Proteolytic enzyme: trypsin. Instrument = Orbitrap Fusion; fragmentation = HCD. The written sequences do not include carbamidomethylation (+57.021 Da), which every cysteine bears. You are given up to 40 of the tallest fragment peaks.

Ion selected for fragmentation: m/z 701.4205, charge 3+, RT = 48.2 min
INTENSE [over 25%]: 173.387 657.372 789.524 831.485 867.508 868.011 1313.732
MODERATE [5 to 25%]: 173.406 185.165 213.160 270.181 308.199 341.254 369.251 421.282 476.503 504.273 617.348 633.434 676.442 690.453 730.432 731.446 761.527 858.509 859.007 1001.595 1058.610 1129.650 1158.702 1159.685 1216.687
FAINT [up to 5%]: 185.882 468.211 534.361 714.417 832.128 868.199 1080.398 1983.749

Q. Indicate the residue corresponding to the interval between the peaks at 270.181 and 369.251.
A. The observed gap, 99.070, agrees with the residue mass of valine (V), 99.068.

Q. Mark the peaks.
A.
504.273	y4
617.348	y5 +L
730.432	y6 +L
831.485	y7 +T
1001.595	y9 +GI
1058.610	y10 +G
1129.650	y11 +A
1216.687	y12 +S
1313.732	y13 +P
657.372	y13(2+)
867.508	y17(2+)
213.160	b2 +IV
270.181	b3 +G
369.251	b4 +V
676.442	b7 +PPL
789.524	b8 +L
1158.702	b13
858.509	y17-H2O(2+)
859.007	y17-NH3(2+)
185.165	a2
341.254	a4
761.527	a8
308.199	internal-PPL
421.282	internal-PPLL
868.011	y17(2+) iso1

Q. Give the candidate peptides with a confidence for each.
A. IVGVPPLLPSAGGITLLEEVK
Confidence: secure, 99%
Competing matches: none found

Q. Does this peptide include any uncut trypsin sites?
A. Zero missed sites.

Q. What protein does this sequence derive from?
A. Phosphoglycerate kinase (pgk, A0A0D8FUS2), residues 140 to 160.